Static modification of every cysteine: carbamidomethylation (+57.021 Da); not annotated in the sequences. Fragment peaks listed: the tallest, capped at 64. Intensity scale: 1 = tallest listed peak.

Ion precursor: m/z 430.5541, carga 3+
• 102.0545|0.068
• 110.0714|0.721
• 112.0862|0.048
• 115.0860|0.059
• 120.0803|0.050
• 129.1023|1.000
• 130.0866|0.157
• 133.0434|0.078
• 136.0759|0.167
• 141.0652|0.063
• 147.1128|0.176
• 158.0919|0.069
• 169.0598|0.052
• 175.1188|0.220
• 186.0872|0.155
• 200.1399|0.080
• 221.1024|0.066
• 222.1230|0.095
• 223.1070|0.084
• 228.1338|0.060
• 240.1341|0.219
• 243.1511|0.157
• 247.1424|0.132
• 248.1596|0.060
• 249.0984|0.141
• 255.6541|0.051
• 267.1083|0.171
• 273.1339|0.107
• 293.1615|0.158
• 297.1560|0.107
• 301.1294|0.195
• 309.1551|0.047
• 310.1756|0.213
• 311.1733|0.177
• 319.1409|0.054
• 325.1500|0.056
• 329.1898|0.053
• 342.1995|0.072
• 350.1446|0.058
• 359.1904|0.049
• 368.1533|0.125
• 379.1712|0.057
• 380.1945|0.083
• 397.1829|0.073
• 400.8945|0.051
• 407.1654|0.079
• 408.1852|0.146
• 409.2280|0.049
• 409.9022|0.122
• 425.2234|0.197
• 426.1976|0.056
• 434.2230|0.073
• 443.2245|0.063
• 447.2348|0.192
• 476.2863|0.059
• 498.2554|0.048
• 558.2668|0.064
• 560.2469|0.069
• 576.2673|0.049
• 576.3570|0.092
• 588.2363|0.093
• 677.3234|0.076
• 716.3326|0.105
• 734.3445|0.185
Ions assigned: 102.0545 (a1), 110.0714 (imm. H), 129.1023 (y1-H2O), 130.0866 (y1-NH3), 136.0759 (imm. Y), 147.1128 (y1), 240.1341 (b2-H2O), 310.1756 (y2), 311.1733 (b3-H2O), 350.1446 (int TEH-H2O), 368.1533 (int TEH), 426.1976 (b4-NH3), 443.2245 (b4), 447.2348 (y3), 558.2668 (y4-H2O), 677.3234 (y5), 716.3326 (y6-H2O), 734.3445 (y6)
Proposed peptide: EKANIGTEHYK
Confidence: 99%
Other candidates: -
PTMs: none
Chemical formula: C56H88N16O19
Intensity explained: 48%
Cleavages seen: 6 of 10
Precursor neutral mass: 1288.640 Da
Residues the ladder does not order: E1-N4, T7-E8

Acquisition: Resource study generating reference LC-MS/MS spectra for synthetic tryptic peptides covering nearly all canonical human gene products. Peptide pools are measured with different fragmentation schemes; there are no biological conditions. Recorded for this sample: run type: standard. Fragmentation: HCD. Material: synthetic peptides.